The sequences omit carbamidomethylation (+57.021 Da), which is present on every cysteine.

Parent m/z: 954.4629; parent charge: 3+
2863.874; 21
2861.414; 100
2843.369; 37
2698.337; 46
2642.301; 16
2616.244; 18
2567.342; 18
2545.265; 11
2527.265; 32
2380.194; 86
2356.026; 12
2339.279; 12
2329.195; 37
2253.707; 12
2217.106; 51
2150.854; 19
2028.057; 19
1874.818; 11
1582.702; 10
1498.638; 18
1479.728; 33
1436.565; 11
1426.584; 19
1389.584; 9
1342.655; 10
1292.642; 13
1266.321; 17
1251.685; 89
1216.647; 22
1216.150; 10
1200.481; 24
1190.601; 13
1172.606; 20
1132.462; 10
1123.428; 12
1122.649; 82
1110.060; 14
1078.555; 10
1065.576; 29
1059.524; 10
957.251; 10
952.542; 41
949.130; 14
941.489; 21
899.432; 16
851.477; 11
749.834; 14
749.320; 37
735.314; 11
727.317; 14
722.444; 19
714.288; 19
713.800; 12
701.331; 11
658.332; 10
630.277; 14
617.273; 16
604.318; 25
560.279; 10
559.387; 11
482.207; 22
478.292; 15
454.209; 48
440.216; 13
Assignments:
559.387	y5
722.444	y6 +Y
851.477	y7 +E
952.542	y8 +T
1122.649	y10 +GL
1251.685	y11 +E
2217.106	y20
2380.194	y21 +Y
1190.601	y21++
2527.265	y22 +F
1292.642	y23++ +G
2698.337	y25 +GG
482.207	b5
1426.584	b13
2616.244	b24
714.288	b7-H2O
454.209	a5
Hits:
1. YGGGFYSTQDTINAIEGLTEYSLLVK + a sodium ion in place of a proton (+21.982 Da) (site open): fairly high, 90%
Protein: Complement C5 (C5, P01031)
Protein positions: 1280-1305
Organism: Homo sapiens
Neutral mass: 2860.367 Da

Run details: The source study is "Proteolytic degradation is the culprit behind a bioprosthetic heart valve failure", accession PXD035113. The biological source of the sample is Homo sapiens. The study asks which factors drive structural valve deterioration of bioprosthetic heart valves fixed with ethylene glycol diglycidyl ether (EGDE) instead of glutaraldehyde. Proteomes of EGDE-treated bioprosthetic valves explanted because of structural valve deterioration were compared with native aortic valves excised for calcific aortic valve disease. Proteins were cut into peptides with trypsin. Mass spectrometer: maXis.